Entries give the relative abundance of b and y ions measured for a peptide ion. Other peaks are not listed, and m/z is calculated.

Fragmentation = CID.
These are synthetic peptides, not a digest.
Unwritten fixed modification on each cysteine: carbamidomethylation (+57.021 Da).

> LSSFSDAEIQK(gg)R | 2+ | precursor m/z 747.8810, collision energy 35
• 288.155  30 = b3+
• 417.257  410 = y2+
• 429.743  30 = y6++
• 435.224  50 = b4+
• 487.257  50 = y7++
• 522.256  80 = b5+
• 530.773  130 = y8++
• 545.315  1000 = y3+
• 604.307  330 = y9++
• 637.283  190 = b6+
• 647.823  760 = y10++
• 658.399  790 = y4+
• 660.825  20 = b11++
• 691.339  550 = y11++
• 708.320  90 = b7+
• 787.442  620 = y5+
• 837.362  130 = b8+
• 858.479  690 = y6+
• 950.447  120 = b9+
• 973.506  540 = y7+
• 1060.538  720 = y8+
• 1078.505  90 = b10+
• 1207.607  110 = y9+
• 1294.639  60 = y10+
• 1320.643  200 = b11+

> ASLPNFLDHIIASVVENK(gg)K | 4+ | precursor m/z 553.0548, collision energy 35
• 366.206  20 = y5++
• 503.294  20 = y3+
• 527.298  10 = y13+++
• 614.335  10 = y15+++
• 632.336  40 = y4+
• 646.854  1000 = b12++
• 684.381  290 = y17+++
• 713.392  60 = y18+++
• 731.405  70 = y5+

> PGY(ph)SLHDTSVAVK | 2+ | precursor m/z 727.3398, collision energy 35
• 246.181  60 = y2+
• 317.218  170 = y3+
• 398.111  160 = b3+
• 416.287  80 = y4+
• 425.660  20 = b7++
• 476.184  110 = b8++
• 485.143  90 = b4+
• 503.319  90 = y5+
• 519.700  50 = b9++
• 528.788  60 = y10++
• 569.234  140 = b10++
• 598.227  160 = b5+
• 604.366  1000 = y6+
• 650.303  190 = y11++
• 654.287  240 = b12++
• 678.813  750 = y12++
• 719.393  940 = y7+
• 735.286  140 = b6+
• 850.313  470 = b7+
• 856.452  360 = y8+
• 951.361  60 = b8+
• 969.536  90 = y9+
• 1038.393  60 = b9+
• 1056.568  120 = y10+
• 1137.461  70 = b10+
• 1208.498  290 = b11+
• 1299.598  30 = y11+
• 1307.567  250 = b12+

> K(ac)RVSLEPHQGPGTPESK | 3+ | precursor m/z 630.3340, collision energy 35
• 234.145  200 = y2+
• 309.658  10 = y6++
• 313.703  10 = b5++
• 327.214  20 = b2+
• 363.187  40 = y3+
• 378.224  20 = b6++
• 386.695  10 = y8++
• 426.282  10 = b3+
• 460.240  120 = y4+
• 495.280  140 = b8++
• 513.314  20 = b4+
• 519.254  60 = y10++
• 559.309  420 = b9++
• 561.288  30 = y5+
• 567.781  930 = y11++
• 587.820  190 = b10++
• 618.309  110 = y6+
• 664.857  30 = b12++
• 715.362  200 = y7+
• 732.360  10 = y14++
• 755.441  1000 = b6+
• 763.907  10 = b14++
• 772.384  270 = y8+
• 828.429  460 = b15++
• 852.494  50 = b7+
• 859.945  30 = y16++
• 871.945  100 = b16++
• 900.442  80 = y9+
• 989.553  60 = b8+
• 1037.501  10 = y10+
• 1117.611  10 = b9+
• 1174.633  10 = b10+